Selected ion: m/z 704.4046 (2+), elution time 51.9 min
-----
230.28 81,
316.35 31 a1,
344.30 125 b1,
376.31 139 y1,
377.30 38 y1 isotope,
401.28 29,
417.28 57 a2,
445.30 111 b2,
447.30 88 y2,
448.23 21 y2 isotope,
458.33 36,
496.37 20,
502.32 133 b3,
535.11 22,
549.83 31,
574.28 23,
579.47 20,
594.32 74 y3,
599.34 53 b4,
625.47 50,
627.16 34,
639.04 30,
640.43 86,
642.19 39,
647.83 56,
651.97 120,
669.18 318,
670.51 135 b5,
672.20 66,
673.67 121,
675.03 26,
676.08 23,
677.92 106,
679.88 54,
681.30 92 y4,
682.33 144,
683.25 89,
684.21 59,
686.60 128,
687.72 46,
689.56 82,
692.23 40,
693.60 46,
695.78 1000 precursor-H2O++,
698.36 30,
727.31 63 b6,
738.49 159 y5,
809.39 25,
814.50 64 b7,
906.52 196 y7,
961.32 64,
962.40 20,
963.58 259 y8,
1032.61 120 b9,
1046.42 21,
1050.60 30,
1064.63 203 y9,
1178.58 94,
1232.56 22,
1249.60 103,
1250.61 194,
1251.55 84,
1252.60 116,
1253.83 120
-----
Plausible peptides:
1) [TMT6plex]-NTGPAGSFAK[TMT6plex]	99%
Elemental formula: C57[13C]8H104N14[15N]2O18
Calculated monoisotopic mass: 1406.7924 Da
Precursor error: +1.6 ppm
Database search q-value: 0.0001
Protein match: Dynein axonemal assembly factor 9 (Dnaaf9, Q7TT23)
Residues: 316-325
Taxon: Mus musculus
Precursor neutral mass: 1406.795 Da

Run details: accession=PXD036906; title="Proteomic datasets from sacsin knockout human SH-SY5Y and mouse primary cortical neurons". The sample originates from Mus musculus. Digestion was done with trypsin. MS2 fragmentation method: CID. MS2 resolution: low (0.5 m/z tolerance).